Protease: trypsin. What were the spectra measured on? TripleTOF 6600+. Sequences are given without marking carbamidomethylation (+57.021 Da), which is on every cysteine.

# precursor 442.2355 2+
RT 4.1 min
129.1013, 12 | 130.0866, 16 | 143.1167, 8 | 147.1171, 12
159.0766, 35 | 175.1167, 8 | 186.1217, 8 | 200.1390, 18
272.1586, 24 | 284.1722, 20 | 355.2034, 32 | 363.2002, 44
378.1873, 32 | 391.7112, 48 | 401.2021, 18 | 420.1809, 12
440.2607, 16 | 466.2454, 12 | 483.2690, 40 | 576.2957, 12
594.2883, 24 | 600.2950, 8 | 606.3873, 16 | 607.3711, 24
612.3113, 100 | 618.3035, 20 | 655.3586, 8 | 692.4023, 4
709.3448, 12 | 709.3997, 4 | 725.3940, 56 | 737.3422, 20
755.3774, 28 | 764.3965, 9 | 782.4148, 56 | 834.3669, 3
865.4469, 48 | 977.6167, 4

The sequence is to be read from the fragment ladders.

Neutral mass 882.456 Da (precursor m/z 442.2355, 2+).

y series | from C-terminus | start H2O + H+ (19.018):
y2 284.1722: +265.1544 = perhaps H + K (order unknown)
y3 355.2034: +71.0312 = A
y4 483.2690: +128.0656 = Q
y5 612.3113: +129.0423 = E
y6 725.3940: +113.0827 = L/I
y7 782.4148: +57.0208 = G
Remaining mass between the last y ion and MH+: 101.05 = T

The b series goes from the N-terminus, and its starting value is a proton (1.007):
b2 159.0766: +158.0693 = perhaps A + S, or G + T (order unknown)
b3 272.1586: +113.0820 = L/I
b4 401.2021: +129.0435 = E
b6 600.2950: +199.0929 = perhaps A + Q (order unknown)
From the end of the b ladder to the whole peptide (MH+, less water): 265.16 = perhaps H + K (order unknown)

Putting the steps together: TGLEQA(265.1544 Da). This is not a full sequence. I and L are not distinguished.

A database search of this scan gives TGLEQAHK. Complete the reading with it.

265.1544: HK, 265.154 by calculation
The whole peptide comes to 882.456 Da, against 882.456 measured.

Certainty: firm, 99%
Interpreted peaks:
ion	m/z
y1-H2O+	129.10
y1-NH3+	130.09
b2+	159.08
b3+	272.16
y2+	284.17
y3+	355.20
y6++	363.20
y7++	391.71
b4+	401.20
y4-NH3+	466.25
y4+	483.27
b6+	600.30
y5+	612.31
y6+	725.39
y7-H2O+	764.40
y7+	782.41